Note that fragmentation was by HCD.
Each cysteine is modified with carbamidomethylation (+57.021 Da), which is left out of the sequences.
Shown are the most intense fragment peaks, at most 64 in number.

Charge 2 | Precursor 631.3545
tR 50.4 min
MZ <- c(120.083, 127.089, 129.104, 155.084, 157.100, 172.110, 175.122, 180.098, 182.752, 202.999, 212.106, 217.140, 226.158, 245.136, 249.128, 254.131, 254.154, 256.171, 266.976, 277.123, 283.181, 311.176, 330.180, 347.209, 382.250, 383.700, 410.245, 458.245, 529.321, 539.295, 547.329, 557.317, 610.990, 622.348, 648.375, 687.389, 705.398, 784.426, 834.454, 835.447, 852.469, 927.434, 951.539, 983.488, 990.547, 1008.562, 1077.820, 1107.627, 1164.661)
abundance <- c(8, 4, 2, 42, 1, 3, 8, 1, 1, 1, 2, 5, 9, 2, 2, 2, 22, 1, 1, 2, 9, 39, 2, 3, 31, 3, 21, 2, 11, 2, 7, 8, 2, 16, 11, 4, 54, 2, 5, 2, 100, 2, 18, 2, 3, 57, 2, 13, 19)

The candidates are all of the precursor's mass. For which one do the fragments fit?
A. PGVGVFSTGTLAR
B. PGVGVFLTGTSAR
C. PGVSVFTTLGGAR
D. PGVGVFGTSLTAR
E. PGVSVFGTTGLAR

Pick D, PGVGVFGTSLTAR. For the b and y ions, the match counts are 11 for A, 11 for B, 5 for C, 14 for D and 5 for E.

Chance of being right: 99%
Peak labels: 120.083: imm(F), 127.089: a2, 129.104: GV-CO internal, 155.084: b2, 157.100: GV internal, 175.122: y1, 226.158: a3, 254.154: b3, 256.171: VGV internal, 283.181: a4, 311.176: b4, 330.180: y3-NH3, 347.209: y3, 382.250: a5, 410.245: b5, 529.321: y5-H2O, 547.329: y5, 557.317: b6, 622.348: p-H2O(2+), 648.375: y6, 687.389: y7-H2O, 705.398: y7, 834.454: y8-H2O, 835.447: y8-NH3, 852.469: y8, 951.539: y9, 990.547: y10-H2O, 1008.562: y10, 1107.627: y11, 1164.661: y12